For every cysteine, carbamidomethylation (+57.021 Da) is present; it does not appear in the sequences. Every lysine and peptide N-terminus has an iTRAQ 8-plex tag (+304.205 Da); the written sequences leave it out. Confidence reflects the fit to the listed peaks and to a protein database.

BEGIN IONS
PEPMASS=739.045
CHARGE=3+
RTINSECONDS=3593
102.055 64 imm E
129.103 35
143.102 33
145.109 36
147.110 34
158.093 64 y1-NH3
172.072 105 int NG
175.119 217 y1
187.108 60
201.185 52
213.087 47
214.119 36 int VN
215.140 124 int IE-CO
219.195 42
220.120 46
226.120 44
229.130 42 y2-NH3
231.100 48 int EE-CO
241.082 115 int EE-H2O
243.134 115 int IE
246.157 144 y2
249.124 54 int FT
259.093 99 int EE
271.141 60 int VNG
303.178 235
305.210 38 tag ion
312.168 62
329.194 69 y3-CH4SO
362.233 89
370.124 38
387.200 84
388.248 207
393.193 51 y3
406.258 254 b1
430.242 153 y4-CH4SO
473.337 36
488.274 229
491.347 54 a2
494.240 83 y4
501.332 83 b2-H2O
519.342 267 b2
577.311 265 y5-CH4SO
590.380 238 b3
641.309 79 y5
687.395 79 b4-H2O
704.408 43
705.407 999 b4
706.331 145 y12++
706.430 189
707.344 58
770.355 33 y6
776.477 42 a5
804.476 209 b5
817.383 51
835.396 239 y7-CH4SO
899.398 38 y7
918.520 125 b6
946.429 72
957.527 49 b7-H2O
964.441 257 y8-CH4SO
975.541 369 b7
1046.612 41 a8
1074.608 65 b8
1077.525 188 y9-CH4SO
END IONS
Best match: TLADVNGVIEEEFTM[+15.9949]AR
Probability: 99%
Elemental formula: C88[13C]7H155N24[15N]O33S | Explained intensity: 76% | From protein: Kinesin heavy chain isoform 5C (Kif5c, P56536) | Protein positions: 571-587 | Measured neutral mass: 2214.113 Da

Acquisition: The sample is from Rattus rattus. Sample details: material: INS-1E insulinoma cells; strain: INS-1E. The enzyme used for digestion was trypsin. Instrument = LTQ Orbitrap Velos; fragmentation = HCD.